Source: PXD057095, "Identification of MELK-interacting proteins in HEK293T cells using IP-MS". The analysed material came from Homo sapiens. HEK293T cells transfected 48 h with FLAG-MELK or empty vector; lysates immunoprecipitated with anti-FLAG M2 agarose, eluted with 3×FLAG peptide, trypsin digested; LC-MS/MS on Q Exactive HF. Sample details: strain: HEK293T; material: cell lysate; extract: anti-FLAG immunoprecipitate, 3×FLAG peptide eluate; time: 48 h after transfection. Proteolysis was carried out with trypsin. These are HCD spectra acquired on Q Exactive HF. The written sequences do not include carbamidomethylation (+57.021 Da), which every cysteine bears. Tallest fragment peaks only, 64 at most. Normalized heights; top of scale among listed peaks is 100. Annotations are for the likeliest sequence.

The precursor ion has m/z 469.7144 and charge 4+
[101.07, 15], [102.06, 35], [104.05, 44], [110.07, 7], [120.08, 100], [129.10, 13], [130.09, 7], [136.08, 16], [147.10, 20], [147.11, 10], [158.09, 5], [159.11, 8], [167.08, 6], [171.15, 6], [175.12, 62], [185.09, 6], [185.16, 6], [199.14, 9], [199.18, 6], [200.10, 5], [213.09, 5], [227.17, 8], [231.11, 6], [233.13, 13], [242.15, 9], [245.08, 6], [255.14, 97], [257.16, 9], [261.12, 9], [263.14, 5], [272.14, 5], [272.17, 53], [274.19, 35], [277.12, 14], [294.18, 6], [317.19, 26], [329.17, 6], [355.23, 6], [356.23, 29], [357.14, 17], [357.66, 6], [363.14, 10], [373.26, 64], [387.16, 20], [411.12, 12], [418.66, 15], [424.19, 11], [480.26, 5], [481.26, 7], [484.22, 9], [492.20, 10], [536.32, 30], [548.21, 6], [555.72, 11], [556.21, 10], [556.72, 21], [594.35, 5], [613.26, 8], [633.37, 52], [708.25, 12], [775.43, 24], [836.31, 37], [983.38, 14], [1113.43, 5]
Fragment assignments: y1 +R 175.12, y2 +V 274.19, y3 +V 373.26, y4 +Y 536.32, y5 +P 633.37, y5(2+) 317.19, b2 +DR 272.14, b4 +DP 484.22, b6 +E[Cation:Al]A 708.25, b7 +Q 836.31, b7(2+) 418.66, b8 +F 983.38, b8(2+) 492.20, b9(2+) +E 556.72, y1-NH3 158.09, y2-NH3 257.16, int. VV-CO 171.15, int. DP-CO 185.09, int. VV 199.14, int. AQ 200.10, int. DP 213.09, int. PY-CO 233.13, int. PY 261.12, int. YV 263.14, int. FE 277.12, immonium Q 101.07, immonium E 102.06, immonium M 104.05, immonium F 120.08, immonium Y 136.08
Candidate: DRDPEAQFEMPYVVR plus an aluminium ion in place of three protons (+23.958 Da), site not determined
Estimated confidence: high, 90%
Source protein: Protein arginine N-methyltransferase 5 (PRMT5, O14744); Residues: 491-505; Taxon: Homo sapiens; Precursor neutral mass: 1874.828 Da